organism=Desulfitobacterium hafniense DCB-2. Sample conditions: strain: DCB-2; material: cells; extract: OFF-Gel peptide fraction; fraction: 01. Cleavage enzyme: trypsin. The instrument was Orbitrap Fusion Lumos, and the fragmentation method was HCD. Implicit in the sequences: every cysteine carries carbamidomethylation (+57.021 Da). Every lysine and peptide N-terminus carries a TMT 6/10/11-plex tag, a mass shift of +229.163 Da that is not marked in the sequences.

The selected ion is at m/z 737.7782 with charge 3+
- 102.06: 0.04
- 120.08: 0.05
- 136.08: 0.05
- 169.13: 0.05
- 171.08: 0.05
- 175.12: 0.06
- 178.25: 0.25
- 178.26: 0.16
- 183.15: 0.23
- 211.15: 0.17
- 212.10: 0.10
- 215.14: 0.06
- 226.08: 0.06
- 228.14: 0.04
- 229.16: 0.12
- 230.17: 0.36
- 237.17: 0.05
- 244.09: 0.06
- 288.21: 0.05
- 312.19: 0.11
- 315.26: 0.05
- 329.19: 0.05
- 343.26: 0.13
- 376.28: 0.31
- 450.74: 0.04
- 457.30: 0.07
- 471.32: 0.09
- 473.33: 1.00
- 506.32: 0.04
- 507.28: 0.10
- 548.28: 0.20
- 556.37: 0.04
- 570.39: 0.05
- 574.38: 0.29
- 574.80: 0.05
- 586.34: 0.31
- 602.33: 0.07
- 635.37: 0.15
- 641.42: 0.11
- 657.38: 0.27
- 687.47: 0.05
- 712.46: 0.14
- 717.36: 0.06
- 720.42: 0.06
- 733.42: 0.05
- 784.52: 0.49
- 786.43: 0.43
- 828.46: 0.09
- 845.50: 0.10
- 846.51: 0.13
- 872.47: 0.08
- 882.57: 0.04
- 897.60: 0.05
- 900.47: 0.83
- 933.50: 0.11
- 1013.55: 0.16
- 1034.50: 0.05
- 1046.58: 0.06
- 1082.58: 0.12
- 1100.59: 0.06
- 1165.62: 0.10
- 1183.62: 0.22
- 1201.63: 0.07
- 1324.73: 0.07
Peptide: IQDAENLSTLLPLTPK
Match confidence: 99%
Other candidates: none in contention
Monoisotopic mass: 2210.2928 Da | Precursor error: +9.0 ppm | Bond coverage: 15 of 15 | From protein: Lysine 2,3-aminomutase YodO family protein (Dhaf_1337, B8G275) | Location: 74-89 | Observed mass: 2210.313 Da | Order not fixed by the main ion series: none
Marked peaks:
m/z 102.06: E immonium
m/z 183.15: int(LP-CO)
m/z 211.15: int(LP)
m/z 215.14: int(TL)
m/z 228.14: int(NL)
m/z 230.17: cleaved tag
m/z 237.17: y2++
m/z 244.09: int(QD)
m/z 312.19: int(PLT)
m/z 315.26: a1
m/z 343.26: b1
m/z 376.28: y1
m/z 471.32: b2
m/z 473.33: y2
m/z 556.37: y8++
m/z 574.38: y3
m/z 586.34: b3
m/z 657.38: b4
m/z 687.47: y4
m/z 784.52: y5
m/z 786.43: b5
m/z 872.47: a6
m/z 897.60: y6
m/z 900.47: b6
m/z 1013.55: b7
m/z 1082.58: b8-H2O
m/z 1100.59: b8
m/z 1183.62: b9-H2O
m/z 1201.63: b9